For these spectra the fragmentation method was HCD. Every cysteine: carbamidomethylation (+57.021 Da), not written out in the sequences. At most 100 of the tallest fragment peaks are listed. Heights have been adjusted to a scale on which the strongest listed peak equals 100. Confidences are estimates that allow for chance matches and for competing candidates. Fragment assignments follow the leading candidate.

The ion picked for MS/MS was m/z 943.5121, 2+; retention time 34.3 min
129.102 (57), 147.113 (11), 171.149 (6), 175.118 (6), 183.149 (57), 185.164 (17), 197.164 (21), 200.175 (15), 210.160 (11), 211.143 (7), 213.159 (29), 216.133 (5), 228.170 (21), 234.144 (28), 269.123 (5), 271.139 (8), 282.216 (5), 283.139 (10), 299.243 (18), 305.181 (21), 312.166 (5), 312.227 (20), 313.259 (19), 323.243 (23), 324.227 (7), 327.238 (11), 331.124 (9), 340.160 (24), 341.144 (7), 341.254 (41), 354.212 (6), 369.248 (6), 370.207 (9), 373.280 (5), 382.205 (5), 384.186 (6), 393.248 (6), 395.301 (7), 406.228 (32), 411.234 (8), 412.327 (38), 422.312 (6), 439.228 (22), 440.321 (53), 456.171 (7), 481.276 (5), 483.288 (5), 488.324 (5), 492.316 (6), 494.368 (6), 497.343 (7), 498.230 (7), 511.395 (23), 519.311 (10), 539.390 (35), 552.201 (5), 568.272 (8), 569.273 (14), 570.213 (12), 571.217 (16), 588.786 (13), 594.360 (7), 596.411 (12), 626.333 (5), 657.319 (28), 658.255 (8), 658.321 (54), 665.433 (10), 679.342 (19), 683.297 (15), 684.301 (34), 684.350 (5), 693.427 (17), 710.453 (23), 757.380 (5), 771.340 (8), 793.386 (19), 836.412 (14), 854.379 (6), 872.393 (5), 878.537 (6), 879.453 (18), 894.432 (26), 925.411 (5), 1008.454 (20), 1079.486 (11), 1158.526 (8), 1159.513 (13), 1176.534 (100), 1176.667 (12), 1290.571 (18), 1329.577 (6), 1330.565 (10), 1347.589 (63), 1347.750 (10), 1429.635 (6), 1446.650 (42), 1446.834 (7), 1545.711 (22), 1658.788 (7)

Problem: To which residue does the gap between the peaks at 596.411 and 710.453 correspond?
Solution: The interval measures 114.042 and matches asparagine (N), residue mass 114.043.

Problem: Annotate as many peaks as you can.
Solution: 147.113: y1 +K; 234.144: y2 +S; 305.181: y3 +A; 406.228: y4 +T; 519.311: y5 +L; 679.342: y6 +C; 793.386: y7 +N; 894.432: y8 +T; 588.786: y11^2 +PAN; 228.170: b2 +KV; 341.254: b3 +I; 440.321: b4 +V; 539.390: b5 +V; 596.411: b6 +G; 710.453: b7 +N; 878.537: b9 +PA; 684.350: b13^2; 129.102: y1-H2O; 216.133: y2-H2O; 210.160: b2-H2O; 211.143: b2-NH3; 323.243: b3-H2O; 324.227: b3-NH3; 422.312: b4-H2O; 693.427: b7-NH3; 200.175: a2; 313.259: a3; 412.327: a4; 511.395: a5; 269.123: int GNP; 271.139: int VGN; 283.139: int NPA; 312.227: int VIV; 340.160: int GNPA; 369.248: int IVVG; 370.207: int VVGN; 384.186: int PANT; 498.230: int PANTN; 658.255: int PANTNC

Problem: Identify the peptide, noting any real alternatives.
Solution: KVIVVGNPANTNCLTASK 99%

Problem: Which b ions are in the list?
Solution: b2, b3, b4, b5, b6, b7, b9 and b13.

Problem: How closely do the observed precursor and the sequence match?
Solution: Using the theoretical m/z of 943.5118, one obtains an error of +0.3 ppm.

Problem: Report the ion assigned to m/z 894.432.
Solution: The peak at m/z 894.432 is assigned to y8, which represents the last 8 residues (TNCLTASK), charge 1+.